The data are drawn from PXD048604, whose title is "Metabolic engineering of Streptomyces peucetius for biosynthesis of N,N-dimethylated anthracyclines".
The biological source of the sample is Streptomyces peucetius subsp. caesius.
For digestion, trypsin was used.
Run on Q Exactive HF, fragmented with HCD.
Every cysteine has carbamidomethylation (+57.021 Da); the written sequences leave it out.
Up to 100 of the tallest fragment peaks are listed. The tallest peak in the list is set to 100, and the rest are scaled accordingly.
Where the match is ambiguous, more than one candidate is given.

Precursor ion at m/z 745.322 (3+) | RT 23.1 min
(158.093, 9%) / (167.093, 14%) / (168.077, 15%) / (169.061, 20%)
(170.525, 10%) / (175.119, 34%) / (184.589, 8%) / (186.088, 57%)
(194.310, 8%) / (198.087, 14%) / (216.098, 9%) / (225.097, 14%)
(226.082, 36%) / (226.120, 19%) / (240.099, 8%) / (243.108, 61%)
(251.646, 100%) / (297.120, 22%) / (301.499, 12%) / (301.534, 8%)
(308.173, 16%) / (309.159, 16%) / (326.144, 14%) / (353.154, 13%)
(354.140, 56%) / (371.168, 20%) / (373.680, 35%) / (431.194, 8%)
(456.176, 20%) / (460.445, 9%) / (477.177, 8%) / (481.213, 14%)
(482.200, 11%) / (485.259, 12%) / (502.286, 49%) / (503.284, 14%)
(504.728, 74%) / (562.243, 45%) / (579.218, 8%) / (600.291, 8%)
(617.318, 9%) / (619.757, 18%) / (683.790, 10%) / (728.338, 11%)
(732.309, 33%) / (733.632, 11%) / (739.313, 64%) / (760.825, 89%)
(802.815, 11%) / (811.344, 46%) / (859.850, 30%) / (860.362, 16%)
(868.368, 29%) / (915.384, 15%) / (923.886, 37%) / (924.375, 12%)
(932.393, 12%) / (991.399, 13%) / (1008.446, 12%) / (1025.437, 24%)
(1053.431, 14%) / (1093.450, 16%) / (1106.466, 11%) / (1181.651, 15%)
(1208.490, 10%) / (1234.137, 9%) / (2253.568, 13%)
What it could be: {"QGGQQNTGPQDDFDEDGGGRR": "almost certain, 99%"}
Chemical formula: C87H132N32O38 | Matched intensity: 79% | Taxon: Streptomyces peucetius
Peak assignments:
- 158.093: a2
- 168.077: b2-H2O
- 169.061: b2-NH3
- 175.119: y1
- 186.088: b2
- 198.087: internal NT-H2O
- 216.098: internal NT
- 225.097: b3-H2O
- 226.082: b3-NH3
- 226.120: internal PQ
- 243.108: b3
- 251.646: y5²⁺
- 309.159: y6²⁺
- 353.154: b4-H2O
- 354.140: b4-NH3
- 371.168: b4
- 373.680: y7²⁺
- 431.194: y8²⁺
- 456.176: internal PQDD
- 481.213: b5-H2O
- 482.200: b5-NH3
- 485.259: y5-NH3
- 502.286: y5
- 504.728: y9²⁺
- 562.243: y10²⁺
- 600.291: y6-NH3
- 617.318: y6
- 619.757: y11²⁺
- 683.790: y12²⁺
- 728.338: y7-H2O
- 732.309: y13²⁺
- 739.313: p-H2O³⁺
- 760.825: y14²⁺
- 811.344: y15²⁺
- 859.850: y16-NH3²⁺
- 868.368: y16²⁺
- 923.886: y17-NH3²⁺
- 932.393: y17²⁺
- 1008.446: y9
- 1093.450: b11-H2O
- 1106.466: y10-NH3
- 1208.490: b12-H2O